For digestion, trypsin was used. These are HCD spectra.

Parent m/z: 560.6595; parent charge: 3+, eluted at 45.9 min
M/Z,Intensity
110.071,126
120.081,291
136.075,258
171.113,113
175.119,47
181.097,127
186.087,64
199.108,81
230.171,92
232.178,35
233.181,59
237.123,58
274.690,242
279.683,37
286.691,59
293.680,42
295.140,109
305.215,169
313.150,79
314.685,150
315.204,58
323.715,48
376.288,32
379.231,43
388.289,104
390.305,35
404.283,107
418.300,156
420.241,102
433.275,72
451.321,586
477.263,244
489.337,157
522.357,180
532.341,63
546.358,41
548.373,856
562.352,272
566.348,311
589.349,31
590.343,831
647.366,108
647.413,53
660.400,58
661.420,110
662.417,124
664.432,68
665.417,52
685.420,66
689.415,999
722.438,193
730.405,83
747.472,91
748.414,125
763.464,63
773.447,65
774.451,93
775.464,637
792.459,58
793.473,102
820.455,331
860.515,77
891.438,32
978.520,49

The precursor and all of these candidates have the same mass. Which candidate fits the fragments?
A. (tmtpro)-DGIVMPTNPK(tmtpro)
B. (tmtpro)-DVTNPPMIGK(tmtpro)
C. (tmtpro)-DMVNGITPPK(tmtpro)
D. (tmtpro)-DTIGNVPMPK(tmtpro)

A
Match counts for b and y ions: 11 for A, 2 for B, 4 for C and 4 for D.

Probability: 99%
Matched peaks: GI internal = 171.113, PT-H2O internal = 181.097, PT internal = 199.108, y2^2 = 274.690, PTN-H2O internal = 295.140, cleaved tag = 305.215, PTN internal = 313.150, b1 = 420.241, y1 = 451.321, b2 = 477.263, y2 = 548.373, a3 = 562.352, b3 = 590.343, a4 = 661.420, y3 = 662.417, b4 = 689.415, y4 = 763.464, a5 = 792.459, b5 = 820.455, y5 = 860.515